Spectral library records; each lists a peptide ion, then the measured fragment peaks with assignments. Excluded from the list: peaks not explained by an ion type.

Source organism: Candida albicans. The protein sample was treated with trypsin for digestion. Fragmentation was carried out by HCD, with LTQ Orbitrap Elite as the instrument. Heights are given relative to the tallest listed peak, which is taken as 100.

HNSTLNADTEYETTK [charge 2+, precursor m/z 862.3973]
    (102.056,6) (immonium E)
    (110.072,100) (immonium H)
    (129.103,18) (y1-H2O)
    (130.087,9) (y1-NH3)
    (136.076,19) (immonium Y)
    (147.114,16) (y1)
    (224.116,6) (a2)
    (235.084,15) (b2-NH3)
    (248.162,15) (y2)
    (252.111,58) (b2)
    (339.144,8) (b3)
    (349.210,17) (y3)
    (422.182,5) (b4-H2O)
    (440.196,5) (b4)
    (478.258,8) (y4)
    (525.282,4) (a5)
    (553.278,7) (b5)
    (641.321,12) (y5)
    (667.318,8) (b6)
    (853.390,17) (b8)
    (871.413,10) (y7)
    (986.440,6) (y8)
    (1057.476,8) (y9)
    (1083.475,13) (b10)
    (1171.517,10) (y10)
    (1246.532,4) (b11)
    (1284.606,4) (y11)
    (1385.649,5) (y12)
    (1455.669,4) (y13-NH3)
    (1472.690,15) (y13)
    (1586.722,11) (y14)
Probability: 99%

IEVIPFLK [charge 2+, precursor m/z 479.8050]
    (102.056,11) (immonium E)
    (120.082,14) (immonium F)
    (129.103,17) (y1-H2O)
    (130.087,9) (y1-NH3)
    (147.114,18) (y1)
    (183.150,2) (IP-CO internal)
    (185.166,7) (VI-CO internal)
    (201.125,8) (EV-CO internal)
    (211.145,3) (IP internal)
    (213.161,4) (VI internal)
    (215.140,58) (a2)
    (217.134,22) (PF-CO internal)
    (229.120,9) (EV internal)
    (233.166,3) (FL-CO internal)
    (242.187,4) (y2-H2O)
    (243.135,41) (b2)
    (245.130,45) (PF internal)
    (260.198,29) (y2)
    (261.160,2) (FL internal)
    (310.214,2) (VIP internal)
    (324.194,2) (b3-H2O)
    (342.204,8) (b3)
    (358.214,29) (IPF internal)
    (407.268,8) (y3)
    (439.260,2) (EVIP internal)
    (457.284,3) (VIPF internal)
    (471.299,2) (IPFL internal)
    (486.310,2) (y4-H2O)
    (504.321,100) (y4)
    (617.406,11) (y5)
    (716.475,13) (y6)
    (827.505,3) (y7-H2O)
    (845.521,11) (y7)
Probability: 99%

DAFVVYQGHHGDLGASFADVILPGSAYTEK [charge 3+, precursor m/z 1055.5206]
    (110.072,4) (immonium H)
    (120.082,58) (immonium F)
    (129.103,5) (y1-H2O)
    (136.077,7) (immonium Y)
    (147.113,5) (y1)
    (159.077,6) (a2)
    (187.073,12) (b2)
    (207.113,3) (SF-CO internal)
    (235.109,4) (SF internal)
    (242.115,4) (PGS internal)
    (258.146,4) (y2-H2O)
    (286.141,4) (GDL internal)
    (313.154,5) (PGSA internal)
    (334.142,58) (b3)
    (377.206,10) (y3)
    (405.218,5) (a4)
    (426.710,6) (y8^2+)
    (433.211,39) (b4)
    (448.225,6) (VYQG internal)
    (476.217,6) (PGSAY internal)
    (532.280,12) (b5)
    (540.269,9) (y4)
    (577.262,4) (PGSAYT internal)
    (611.306,4) (y5)
    (663.802,5) (b12^2+)
    (698.343,4) (y6)
    (748.854,7) (b14^2+)
    (755.359,7) (y7)
    (784.371,9) (b15^2+)
    (818.882,14) (b16-H2O^2+)
    (827.887,11) (b16^2+)
    (828.389,13) (b16^2+ isotope)
    (834.408,7) (y8-H2O)
    (852.414,100) (y8)
    (892.421,5) (b17-H2O^2+)
    (892.917,8) (b17-NH3^2+)
    (901.422,6) (b17^2+)
    (936.942,6) (b18^2+)
    (965.500,32) (y9)
    (985.948,4) (b19-NH3^2+)
    (994.457,40) (b19^2+)
    (1043.992,12) (b20^2+)
    (1078.587,20) (y10)
    (1100.531,4) (b21^2+)
    (1101.033,6) (b21^2+ isotope)
    (1177.656,6) (y11)
    (1292.684,9) (y12)
    (1317.137,4) (y25^2+)
    (1326.595,4) (b12)
    (1363.712,7) (y13)
    (1439.691,4) (b13)
Probability: 99%

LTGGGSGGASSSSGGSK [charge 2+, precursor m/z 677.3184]
    (129.103,14) (y1-H2O)
    (187.145,81) (a2)
    (197.129,22) (b2-H2O)
    (215.140,53) (b2)
    (216.099,14) (TGG internal)
    (254.151,24) (b3-H2O)
    (273.120,15) (TGGG internal)
    (348.189,25) (y4)
    (432.696,16) (y11-NH3^2+)
    (435.215,26) (y5)
    (522.261,45) (y6)
    (570.250,18) (y15^2+)
    (609.288,33) (y7)
    (620.777,19) (y16^2+)
    (696.321,78) (y8)
    (767.355,32) (y9)
    (824.380,52) (y10)
    (881.398,85) (y11)
    (968.434,37) (y12)
    (1025.457,35) (y13)
    (1082.482,30) (y14)
    (1139.497,100) (y15)
    (1240.540,14) (y16)
Probability: 99%